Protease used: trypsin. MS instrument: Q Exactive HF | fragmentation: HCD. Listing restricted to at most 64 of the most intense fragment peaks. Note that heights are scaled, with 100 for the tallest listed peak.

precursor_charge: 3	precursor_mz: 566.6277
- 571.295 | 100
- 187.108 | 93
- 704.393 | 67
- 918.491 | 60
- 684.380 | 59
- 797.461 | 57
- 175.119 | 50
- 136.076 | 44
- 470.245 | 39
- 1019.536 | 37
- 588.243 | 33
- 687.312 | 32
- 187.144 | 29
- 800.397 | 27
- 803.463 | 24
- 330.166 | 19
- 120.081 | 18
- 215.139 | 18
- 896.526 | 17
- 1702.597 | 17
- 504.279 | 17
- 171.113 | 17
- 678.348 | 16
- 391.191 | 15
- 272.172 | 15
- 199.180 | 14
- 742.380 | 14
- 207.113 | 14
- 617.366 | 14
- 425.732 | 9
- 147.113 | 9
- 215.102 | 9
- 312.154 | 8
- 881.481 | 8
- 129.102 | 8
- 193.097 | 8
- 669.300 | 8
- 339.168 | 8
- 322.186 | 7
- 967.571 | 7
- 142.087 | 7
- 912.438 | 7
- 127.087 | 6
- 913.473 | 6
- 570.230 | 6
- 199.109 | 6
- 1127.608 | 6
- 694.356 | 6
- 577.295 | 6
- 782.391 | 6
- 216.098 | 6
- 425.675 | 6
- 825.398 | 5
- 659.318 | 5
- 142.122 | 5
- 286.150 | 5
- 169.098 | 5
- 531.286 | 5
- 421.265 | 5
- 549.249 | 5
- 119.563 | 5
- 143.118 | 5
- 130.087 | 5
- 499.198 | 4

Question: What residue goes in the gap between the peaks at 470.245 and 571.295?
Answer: Subtraction gives 101.050, which matches the residue mass of threonine (T) (101.048).

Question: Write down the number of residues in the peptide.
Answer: 16 residues long.

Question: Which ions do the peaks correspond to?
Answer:
m/z 175.12: y1
m/z 207.11: y3++
m/z 470.25: y4
m/z 571.30: y5
m/z 286.15: y5++
m/z 684.38: y6
m/z 797.46: y7
m/z 896.53: y8
m/z 967.57: y9
m/z 1127.61: y10
m/z 742.38: y14++
m/z 215.10: b2
m/z 312.15: b3
m/z 187.11: a2
m/z 588.24: int. PTGTC[Carbamidomethyl]A

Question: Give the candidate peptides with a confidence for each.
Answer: DVPTGTC[Carbamidomethyl]AVLITGTHR (0.99)
Apparently also in the isolation window: ITDVSLISER (2+, m/z 566.82): b2 215.14, b3 330.17, y3 391.19, y4 504.28, y6 704.39, y7 803.46, y8 918.49, y9 1019.54